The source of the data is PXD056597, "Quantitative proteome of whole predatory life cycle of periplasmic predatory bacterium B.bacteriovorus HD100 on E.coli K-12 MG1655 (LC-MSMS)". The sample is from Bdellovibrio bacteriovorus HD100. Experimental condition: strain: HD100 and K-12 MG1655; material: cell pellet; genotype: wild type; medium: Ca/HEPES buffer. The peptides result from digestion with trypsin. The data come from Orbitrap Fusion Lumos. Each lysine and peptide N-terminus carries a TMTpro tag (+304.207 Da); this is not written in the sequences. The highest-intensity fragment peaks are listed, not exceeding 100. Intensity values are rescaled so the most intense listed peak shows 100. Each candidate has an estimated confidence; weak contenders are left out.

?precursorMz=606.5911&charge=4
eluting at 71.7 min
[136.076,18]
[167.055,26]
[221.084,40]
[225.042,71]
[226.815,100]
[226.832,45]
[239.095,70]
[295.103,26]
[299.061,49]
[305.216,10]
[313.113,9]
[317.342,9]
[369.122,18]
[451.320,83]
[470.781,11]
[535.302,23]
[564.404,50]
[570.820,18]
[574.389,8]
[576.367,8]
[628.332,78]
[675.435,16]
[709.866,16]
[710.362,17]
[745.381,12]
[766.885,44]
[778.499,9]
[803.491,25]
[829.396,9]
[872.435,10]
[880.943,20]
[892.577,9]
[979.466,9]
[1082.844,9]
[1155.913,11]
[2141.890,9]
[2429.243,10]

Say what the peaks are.
y1 at 451.320; b9++ at 628.332; y2 at 564.404; b11++ at 766.885; b5 at 803.491; b7++ at 535.302; b13++ at 880.943; b8++ at 570.820; imm(Y) at 136.076; b10++ isotope at 710.362; b10++ at 709.866; b4 at 675.435; b6++ at 470.781; intact tag at 305.216; b13-NH3++ at 872.435; y4 at 778.499; b3 at 576.367

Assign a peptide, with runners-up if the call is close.
SLAVQHEADYNLDVLK [secure, 99%]

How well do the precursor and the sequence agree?
Referenced to the computed m/z of 606.5911, the error is 0.0 ppm.

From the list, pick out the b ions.
b3, b4, b5, b6, b7, b8, b9, b10, b11 and b13.

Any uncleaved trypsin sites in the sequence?
None present.